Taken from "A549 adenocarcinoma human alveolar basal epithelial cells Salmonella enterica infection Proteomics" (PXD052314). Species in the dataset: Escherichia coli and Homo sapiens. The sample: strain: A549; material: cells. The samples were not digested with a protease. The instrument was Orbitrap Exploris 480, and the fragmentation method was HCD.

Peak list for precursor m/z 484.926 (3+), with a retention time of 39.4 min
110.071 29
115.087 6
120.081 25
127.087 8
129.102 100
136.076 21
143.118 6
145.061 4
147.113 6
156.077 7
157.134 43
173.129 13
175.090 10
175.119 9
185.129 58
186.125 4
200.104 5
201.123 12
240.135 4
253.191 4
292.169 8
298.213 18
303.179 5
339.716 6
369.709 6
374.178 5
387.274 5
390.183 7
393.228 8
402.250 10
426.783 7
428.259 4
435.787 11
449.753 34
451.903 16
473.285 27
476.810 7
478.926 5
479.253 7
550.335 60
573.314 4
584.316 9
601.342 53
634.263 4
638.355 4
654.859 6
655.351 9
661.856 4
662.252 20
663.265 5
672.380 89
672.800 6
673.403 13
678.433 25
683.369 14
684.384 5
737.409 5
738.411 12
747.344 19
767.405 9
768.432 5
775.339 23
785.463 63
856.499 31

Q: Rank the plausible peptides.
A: SGERECLKYRLV, almost certain

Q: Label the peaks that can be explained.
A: 550.335 = y4+, 678.433 = y5+, 775.339 = b7+, 136.076 = Imm-Y, 662.252 = b6+, 747.344 = a7+, 683.369 = y11++, 479.253 = precursor-NH3+++, 339.716 = y5++, 654.859 = y10++, 387.274 = y3+, 478.926 = precursor-H2O+++, 145.061 = b2+, 634.263 = a6+
Probable second peptide in the scan: LALAQAVQR (2+), giving 175.119 = y1+, 185.129 = b2+, 298.213 = b3+, 303.179 = y2+, 473.285 = y4+, 601.342 = y5+, 672.380 = y6+, 785.463 = y7+, 856.499 = y8+